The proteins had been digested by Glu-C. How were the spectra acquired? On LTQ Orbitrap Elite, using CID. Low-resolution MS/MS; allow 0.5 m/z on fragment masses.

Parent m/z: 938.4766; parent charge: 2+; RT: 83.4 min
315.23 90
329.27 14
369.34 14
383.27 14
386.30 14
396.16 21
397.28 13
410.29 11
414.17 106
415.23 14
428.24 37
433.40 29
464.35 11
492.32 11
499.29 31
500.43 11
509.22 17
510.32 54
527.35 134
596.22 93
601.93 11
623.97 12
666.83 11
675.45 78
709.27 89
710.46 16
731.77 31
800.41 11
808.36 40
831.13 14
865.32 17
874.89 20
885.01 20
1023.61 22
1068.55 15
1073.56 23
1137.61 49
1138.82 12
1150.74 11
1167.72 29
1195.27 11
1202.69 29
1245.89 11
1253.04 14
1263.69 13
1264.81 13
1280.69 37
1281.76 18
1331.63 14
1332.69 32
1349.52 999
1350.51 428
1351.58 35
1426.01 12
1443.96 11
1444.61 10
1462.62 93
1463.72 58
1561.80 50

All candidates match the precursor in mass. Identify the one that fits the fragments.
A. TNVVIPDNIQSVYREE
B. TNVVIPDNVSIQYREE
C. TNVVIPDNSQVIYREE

Best fit: C

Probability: 0.99
Ion assignments: y3 +REE 433.40 | y4 +Y 596.22 | y5 +I 709.27 | y6 +V 808.36 | y8 +SQ 1023.61 | y9 +N 1137.61 | y11 +PD 1349.52 | y11^2 675.45 | y12 +I 1462.62 | y12^2 731.77 | y13 +V 1561.80 | b3 +TNV 315.23 | b4 +V 414.17 | b5 +I 527.35 | b11 1167.72 | b12 +I 1280.69 | y11-NH3 1332.69 | b4-H2O 396.16 | b5-NH3 510.32 | a5 499.29 | y5 M+1 710.46 | b12 M+1 1281.76 | y11 M+1 1350.51 | y12 M+1 1463.72